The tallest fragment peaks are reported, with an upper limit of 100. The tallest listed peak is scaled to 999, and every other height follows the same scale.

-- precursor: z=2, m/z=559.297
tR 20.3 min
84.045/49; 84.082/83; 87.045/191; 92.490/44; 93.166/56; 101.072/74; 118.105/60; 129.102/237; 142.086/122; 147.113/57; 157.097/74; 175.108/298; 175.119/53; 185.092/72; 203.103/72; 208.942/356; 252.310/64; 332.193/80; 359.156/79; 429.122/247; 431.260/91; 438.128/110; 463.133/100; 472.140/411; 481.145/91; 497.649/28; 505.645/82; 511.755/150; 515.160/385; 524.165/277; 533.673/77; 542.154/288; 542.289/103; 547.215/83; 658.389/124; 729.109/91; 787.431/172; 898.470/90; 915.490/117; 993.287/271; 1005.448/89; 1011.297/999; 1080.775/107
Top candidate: TTQEVQVGQK
Confidence in the match: 99%
Mods: none
Molecular formula: C46H80N14O18
Monoisotopic mass: 1116.5775 Da
Bond coverage: 6 of 9
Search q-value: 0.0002
Protein: Non-homologous end-joining factor 1 (NHEJ1, Q9H9Q4)
Position in protein: 222-231
Organism: Homo sapiens
Precursor neutral mass: 1116.579 Da
Order taken from the database: V5-Q6, G8-Q9
Identified fragments:
y(1)	147.113
y(3)	332.193
y(4)	431.260
y(6)	658.389
y(7)	787.431
y(8)	915.490
b(2)	203.103
y(1)-H2O	129.102
y(5)-NH3	542.289
y(8)-NH3	898.470
b(2)-H2O	185.092
a(2)	175.108
imm(E-H2O)	84.045
imm(K-NH3)	84.082
imm(Q)	101.072

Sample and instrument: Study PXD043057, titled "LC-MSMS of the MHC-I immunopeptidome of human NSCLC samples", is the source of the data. Sample from Homo sapiens. Experimental condition: material: lung tumor tissue; clinical group: non-small cell lung carcinoma; extract: MHC class I immunoprecipitation (W6/32), eluted peptides. Digestion protocol: none (no protease). Instrument for these spectra: orbitrap.